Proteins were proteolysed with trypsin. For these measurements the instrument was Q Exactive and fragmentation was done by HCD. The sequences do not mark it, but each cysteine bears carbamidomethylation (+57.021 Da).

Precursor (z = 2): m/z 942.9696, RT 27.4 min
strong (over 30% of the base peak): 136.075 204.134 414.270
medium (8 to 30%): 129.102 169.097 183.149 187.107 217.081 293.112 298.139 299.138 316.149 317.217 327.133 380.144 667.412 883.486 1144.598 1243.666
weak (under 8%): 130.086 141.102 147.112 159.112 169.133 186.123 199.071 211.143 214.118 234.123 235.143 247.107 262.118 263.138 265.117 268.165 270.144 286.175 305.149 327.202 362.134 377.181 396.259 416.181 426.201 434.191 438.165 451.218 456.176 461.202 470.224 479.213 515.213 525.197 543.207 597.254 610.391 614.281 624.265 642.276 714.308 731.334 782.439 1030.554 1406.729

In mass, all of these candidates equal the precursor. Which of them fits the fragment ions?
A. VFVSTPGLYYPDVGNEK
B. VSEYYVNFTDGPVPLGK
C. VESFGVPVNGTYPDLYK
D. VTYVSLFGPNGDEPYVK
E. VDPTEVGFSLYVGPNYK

(B)
Totals of matched b and y ions: 1 for A, 16 for B, 2 for C, 1 for D and 1 for E.

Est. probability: 0.99
Assignments: y1 +K 147.112, y2 +G 204.134, y3 +L 317.217, y4 +P 414.270, y6 +PV 610.391, y7 +G 667.412, y8 +D 782.439, y9 +T 883.486, y10 +F 1030.554, y11 +N 1144.598, y12 +V 1243.666, y13 +Y 1406.729, b2 +VS 187.107, b3 +E 316.149, b4 +Y 479.213, b5 +Y 642.276, y1-H2O 129.102, y1-NH3 130.086, y2-H2O 186.123, y4-H2O 396.259, b2-H2O 169.097, b3-H2O 298.139, b4-H2O 461.202, b5-H2O 624.265, a2 159.112, a4 451.218, a5 614.281, PL-CO internal 183.149, SE-H2O internal 199.071, PL internal 211.143, VN internal 214.118, SE internal 217.081, NF-CO internal 234.123, YV-CO internal 235.143, NF internal 262.118, YV internal 263.138, EY-CO internal 265.117, PLG internal 268.165, EY internal 293.112, YY-CO internal 299.138, YY internal 327.133, SEY-H2O internal 362.134, YVN internal 377.181, SEY internal 380.144, YYV internal 426.201, EYY-H2O internal 438.165, EYY internal 456.176, SEYY internal 543.207, imm(Y) 136.075